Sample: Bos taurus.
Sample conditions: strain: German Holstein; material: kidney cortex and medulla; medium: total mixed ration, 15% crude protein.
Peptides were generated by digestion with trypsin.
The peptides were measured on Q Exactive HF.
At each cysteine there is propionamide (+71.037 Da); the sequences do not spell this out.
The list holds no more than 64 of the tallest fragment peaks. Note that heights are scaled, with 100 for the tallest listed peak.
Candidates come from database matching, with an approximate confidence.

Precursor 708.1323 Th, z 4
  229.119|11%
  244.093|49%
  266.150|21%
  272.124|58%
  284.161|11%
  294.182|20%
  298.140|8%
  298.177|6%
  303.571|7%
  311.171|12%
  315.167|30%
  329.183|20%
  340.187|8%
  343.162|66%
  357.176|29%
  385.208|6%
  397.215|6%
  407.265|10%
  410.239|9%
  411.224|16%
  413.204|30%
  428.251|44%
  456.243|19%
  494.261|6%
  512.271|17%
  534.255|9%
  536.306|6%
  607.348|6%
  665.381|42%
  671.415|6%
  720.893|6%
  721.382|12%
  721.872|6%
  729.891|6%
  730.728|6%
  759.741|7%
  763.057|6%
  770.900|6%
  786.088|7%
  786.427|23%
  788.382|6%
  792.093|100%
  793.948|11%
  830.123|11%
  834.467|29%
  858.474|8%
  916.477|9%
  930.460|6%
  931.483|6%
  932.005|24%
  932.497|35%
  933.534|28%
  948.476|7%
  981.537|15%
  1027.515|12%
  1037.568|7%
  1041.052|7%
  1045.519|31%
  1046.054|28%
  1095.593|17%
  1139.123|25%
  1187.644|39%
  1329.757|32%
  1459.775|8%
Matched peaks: 229.119 int. VE, 244.093 int. GDA, 266.150 int. PSV-18, 272.124 b3, 284.161 int. PSV, 294.182 y2, 298.177 int. IPS, 315.167 a4, 343.162 b4, 357.176 int. GDAI, 407.265 y3, 413.204 int. PSVE, 428.251 a5, 456.243 b5, 512.271 int. PSVEV, 534.255 int. FEKE, 536.306 y4, 607.348 y5, 665.381 y12^2+, 720.893 y13-18^2+, 721.382 b8-18, 729.891 y13^2+, 730.728 y19^3+, 759.741 y20^3+, 792.093 y21^3+, 793.948 y14^2+, 834.467 y7, 858.474 y15^2+, 932.005 y16^2+, 933.534 y8, 981.537 y17^2+, 1046.054 y18^2+, 1095.593 y19^2+, 1139.123 y20^2+, 1187.644 y21^2+, 1329.757 y12
Interpretation: VGDAIPSVEVFEKEPGNKVNLAELFK (0.99)
Chemical formula: C129H205N31O40
Calculated mass: 2828.4960 Da
Precursor mass error: +1.4 ppm
Backbone bonds with an ion: 18 of 25
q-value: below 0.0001
Organism: Bos taurus
Precursor neutral mass: 2828.500 Da